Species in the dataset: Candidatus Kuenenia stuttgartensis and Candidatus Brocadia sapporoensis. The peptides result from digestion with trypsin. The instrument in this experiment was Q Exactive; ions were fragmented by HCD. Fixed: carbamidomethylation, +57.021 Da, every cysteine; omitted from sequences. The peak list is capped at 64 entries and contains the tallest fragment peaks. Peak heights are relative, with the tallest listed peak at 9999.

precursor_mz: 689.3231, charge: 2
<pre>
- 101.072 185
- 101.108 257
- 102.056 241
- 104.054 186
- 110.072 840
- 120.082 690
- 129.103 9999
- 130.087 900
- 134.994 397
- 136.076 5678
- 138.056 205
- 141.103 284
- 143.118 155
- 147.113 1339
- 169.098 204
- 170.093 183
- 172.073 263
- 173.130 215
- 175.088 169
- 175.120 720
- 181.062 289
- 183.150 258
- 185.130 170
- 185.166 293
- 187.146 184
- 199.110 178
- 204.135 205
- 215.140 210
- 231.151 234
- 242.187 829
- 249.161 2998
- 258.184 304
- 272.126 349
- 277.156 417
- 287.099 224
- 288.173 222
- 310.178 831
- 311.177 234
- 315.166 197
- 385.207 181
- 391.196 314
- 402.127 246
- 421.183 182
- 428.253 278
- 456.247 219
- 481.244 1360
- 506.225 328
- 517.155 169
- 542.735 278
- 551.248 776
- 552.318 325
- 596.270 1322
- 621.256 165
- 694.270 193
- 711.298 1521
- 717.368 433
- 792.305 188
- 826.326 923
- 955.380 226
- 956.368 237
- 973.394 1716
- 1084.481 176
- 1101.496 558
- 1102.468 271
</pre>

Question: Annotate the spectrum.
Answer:
129.103  y_1-H2O
136.076  imm(Y)
249.161  a_2
973.394  y_8
711.298  y_6
481.244  y_4
147.113  y_1
596.270  y_5
826.326  y_7
130.087  y_1-NH3
310.178  y_2
242.187  int. LK
551.248  y_9²⁺
120.082  imm(F)
1101.496  y_9
277.156  b_2
506.225  int. KFDN(deam)
552.318  b_4
391.196  int. KFD
542.735  y_9-NH3²⁺
172.073  int. GN
101.108  imm(K)
402.127  int. N(deam)DGN
956.368  y_8-NH3
955.380  y_8-H2O
287.099  int. DGN
694.270  y_6-NH3

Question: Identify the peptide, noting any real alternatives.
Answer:
1) YLKFDN(deam)DGNYK	very strong

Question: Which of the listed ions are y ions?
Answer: y1, y2, y4, y5, y6, y7, y8 and y9.

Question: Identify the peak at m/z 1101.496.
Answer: You are looking at y_9 at m/z 1101.496, which corresponds to the last 9 residues (KFDNDGNYK), charge 1+.

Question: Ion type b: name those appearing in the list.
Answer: b2 and b4.

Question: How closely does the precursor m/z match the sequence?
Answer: Theoretical m/z = 689.3197, thus error = +4.9 ppm.